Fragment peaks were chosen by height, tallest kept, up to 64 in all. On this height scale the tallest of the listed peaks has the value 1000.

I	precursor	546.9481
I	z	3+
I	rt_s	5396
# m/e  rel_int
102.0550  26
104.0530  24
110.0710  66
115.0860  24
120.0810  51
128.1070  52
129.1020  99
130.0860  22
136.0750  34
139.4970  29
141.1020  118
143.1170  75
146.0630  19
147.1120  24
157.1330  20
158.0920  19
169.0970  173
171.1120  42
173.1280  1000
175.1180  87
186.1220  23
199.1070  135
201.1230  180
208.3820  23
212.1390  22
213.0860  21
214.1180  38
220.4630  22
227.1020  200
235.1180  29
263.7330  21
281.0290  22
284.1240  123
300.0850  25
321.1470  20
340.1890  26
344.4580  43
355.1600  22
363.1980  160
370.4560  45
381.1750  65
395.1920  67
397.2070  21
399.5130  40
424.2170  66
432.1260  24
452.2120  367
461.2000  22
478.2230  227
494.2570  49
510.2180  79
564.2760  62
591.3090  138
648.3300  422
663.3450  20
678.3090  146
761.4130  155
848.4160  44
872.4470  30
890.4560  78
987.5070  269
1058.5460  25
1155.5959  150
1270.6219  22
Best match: SIPADPAPELGLDTSR (almost certain)
Modifications: none
Elemental formula: C70H115N19O26
Calculated mass: 1637.8261 Da
Matched intensity: 77%
Bonds covered: 12 of 15
Protein match: Glycerol-3-phosphate acyltransferase (plsB, P58130)
Position in protein: 24-39
Observed mass: 1637.822 Da
Residues whose order the peaks leave open: S1-I2, P3-A4, T14-S15
Ion assignments: 173.1280 a_2; 648.3300 y_6; 452.2120 PADPA internal; 987.5070 y_9; 478.2230 y_4; 227.1020 PE internal; 201.1230 b_2; 169.0970 PA internal; 363.1980 y_3; 761.4130 y_7; 1155.5959 y_11; 591.3090 y_5; 199.1070 PE-CO internal; 284.1240 PAD internal; 141.1020 PA-CO internal; 175.1180 y_1; 890.4560 y_8; 143.1170 LG-CO internal; 395.1920 PAPE internal; 381.1750 PADP internal; 494.2570 y_9^2+; 171.1120 LG internal; 872.4470 y_8-H2O; 102.0550 E immonium; 1058.5460 y_10; 461.2000 y_4-NH3; 355.1600 ADPA internal; 1270.6219 y_12; 213.0860 DP internal; 397.2070 IPAD internal; 158.0920 y_1-NH3

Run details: Sample details: material: cell-free expression reaction (PURE system); time: 16 h at 37 °C; extract: tryptic digest. The proteins had been digested by trypsin. For these measurements the instrument was Q Exactive.